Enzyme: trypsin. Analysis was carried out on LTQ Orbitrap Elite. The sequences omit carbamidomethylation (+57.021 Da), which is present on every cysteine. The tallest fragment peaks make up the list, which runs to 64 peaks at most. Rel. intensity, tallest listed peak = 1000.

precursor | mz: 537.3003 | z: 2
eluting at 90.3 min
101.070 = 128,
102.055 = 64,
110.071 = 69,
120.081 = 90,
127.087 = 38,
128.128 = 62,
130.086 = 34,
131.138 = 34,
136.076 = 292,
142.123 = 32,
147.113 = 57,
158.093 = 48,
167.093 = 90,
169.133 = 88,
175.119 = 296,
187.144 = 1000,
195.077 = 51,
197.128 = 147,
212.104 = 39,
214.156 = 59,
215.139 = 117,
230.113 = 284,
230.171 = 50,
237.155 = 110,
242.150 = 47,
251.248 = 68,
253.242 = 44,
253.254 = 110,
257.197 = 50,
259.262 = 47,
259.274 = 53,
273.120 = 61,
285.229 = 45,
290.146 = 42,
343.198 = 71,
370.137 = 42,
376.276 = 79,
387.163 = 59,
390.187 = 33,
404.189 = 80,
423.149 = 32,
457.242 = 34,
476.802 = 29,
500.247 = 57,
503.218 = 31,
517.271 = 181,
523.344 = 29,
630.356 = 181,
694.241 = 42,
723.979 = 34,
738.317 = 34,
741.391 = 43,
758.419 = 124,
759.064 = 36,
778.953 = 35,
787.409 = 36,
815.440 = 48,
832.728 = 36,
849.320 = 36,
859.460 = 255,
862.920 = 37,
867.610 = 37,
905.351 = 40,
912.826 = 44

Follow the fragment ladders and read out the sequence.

Precursor (2+) at m/z 537.3003: neutral mass 1072.586 Da.

y series, reading in from the C-terminus, initial value water plus a proton (19.018):
y1 175.119: +156.101 = R
y2 290.146: +115.027 = D
y3 404.189: +114.043 = N
y4 517.271: +113.082 = L/I
y5 630.356: +113.085 = L/I
y6 758.419: +128.063 = Q
y7 859.460: +101.041 = T
From the final y ion to the full peptide (MH+): 214.13 = possibly L/I + T

So far the sequence reads (214.13 Da)TQLLNDR, with masses in place of the unread parts. L is written for L/I.

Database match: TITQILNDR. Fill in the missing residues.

TI weighs 214.132, for the gap of 214.13.
The whole peptide comes to 1072.588 Da, against 1072.586 measured.

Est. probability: 99%
Assigned peaks: imm Q (101.070), y1-17 (158.093), y1 (175.119), a2 (187.144), b2-18 (197.128), TQ-18 internal (212.104), QI-28 internal (214.156), b2 (215.139), TQ internal (230.113), QI internal (242.150), y2-17 (273.120), y2 (290.146), ITQ internal (343.198), y3-17 (387.163), y3 (404.189), y4-17 (500.247), y4 (517.271), y5 (630.356), y6-17 (741.391), y6 (758.419), y7 (859.460)